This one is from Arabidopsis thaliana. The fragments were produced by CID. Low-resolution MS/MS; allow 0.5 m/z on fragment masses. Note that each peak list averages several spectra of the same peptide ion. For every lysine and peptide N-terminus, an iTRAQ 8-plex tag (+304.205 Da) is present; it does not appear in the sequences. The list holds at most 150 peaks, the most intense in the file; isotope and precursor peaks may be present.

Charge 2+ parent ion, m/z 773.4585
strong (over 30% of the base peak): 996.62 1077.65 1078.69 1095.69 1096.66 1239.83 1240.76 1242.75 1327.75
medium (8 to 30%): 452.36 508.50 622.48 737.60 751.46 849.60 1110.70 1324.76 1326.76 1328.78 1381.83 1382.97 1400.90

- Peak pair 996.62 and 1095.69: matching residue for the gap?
  The distance between the peaks is 99.07, which fits the residue mass of valine (V), 99.07.

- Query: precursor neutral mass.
  The value is 1544.902 Da, the product of (m/z − 1.00728) and 2.

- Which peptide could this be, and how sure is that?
  * YTGAIDAVK - strong

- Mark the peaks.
  y5 at 849.60; b7 at 996.62; b8-H2O at 1077.65; y8 at 1078.69; b8 at 1095.69; b8 isotope at 1096.66

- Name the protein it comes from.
  Mitochondrial carnitine/acylcarnitine carrier-like protein (BOU, Q93XM7), residues 46 to 54.

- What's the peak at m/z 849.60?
  m/z 849.60 is labelled y5, which refers to the last 5 residues (IDAVK), charge 1+.

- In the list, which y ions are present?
  y5 and y8.

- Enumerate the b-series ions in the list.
  b7 and b8.